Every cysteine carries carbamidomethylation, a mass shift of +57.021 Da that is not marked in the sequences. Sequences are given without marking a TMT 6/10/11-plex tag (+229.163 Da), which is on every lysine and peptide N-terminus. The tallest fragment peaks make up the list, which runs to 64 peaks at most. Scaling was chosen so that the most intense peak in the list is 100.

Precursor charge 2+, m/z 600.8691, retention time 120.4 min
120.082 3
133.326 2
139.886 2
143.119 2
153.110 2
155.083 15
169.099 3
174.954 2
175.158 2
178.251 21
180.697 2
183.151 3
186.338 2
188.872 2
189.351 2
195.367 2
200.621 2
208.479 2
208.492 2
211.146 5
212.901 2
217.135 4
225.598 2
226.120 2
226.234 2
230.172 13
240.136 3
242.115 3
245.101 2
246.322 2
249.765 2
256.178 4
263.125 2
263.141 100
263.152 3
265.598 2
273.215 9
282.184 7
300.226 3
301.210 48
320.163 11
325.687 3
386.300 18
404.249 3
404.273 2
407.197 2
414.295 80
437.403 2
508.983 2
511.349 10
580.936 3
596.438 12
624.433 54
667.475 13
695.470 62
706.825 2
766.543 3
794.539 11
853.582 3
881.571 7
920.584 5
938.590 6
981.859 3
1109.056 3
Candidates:
1) ALPLAVSGPF (99%)
Modifications: only the fixed ones | Elemental formula: C55[13C]4H94N11[15N]O14 | Error: +9.9 ppm | Bond coverage: 8 of 9 | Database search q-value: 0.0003 | Peptide ends: one end was not made by the enzyme
Assigned peaks:
  263.141 y2
  320.163 y3
  407.197 y4
  301.210 b1
  414.295 b2
  511.349 b3
  624.433 b4
  695.470 b5
  794.539 b6
  881.571 b7
  938.590 b8
  920.584 b8-H2O
  273.215 a1
  386.300 a2
  596.438 a4
  667.475 a5
  766.543 a6
  853.582 a7
  155.083 internal GP
  183.151 internal LP-CO
  211.146 internal LP
  242.115 internal SGP
  282.184 internal PLA
  120.082 Imm-F
  230.172 tag ion

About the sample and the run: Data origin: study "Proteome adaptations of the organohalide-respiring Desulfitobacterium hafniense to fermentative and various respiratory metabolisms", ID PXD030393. organism=Desulfitobacterium hafniense DCB-2. Sample conditions: strain: DCB-2; material: cells; extract: OFF-Gel peptide fraction; fraction: 04. The peptides result from digestion with trypsin. Note that the data were acquired on Orbitrap Fusion Lumos with HCD fragmentation.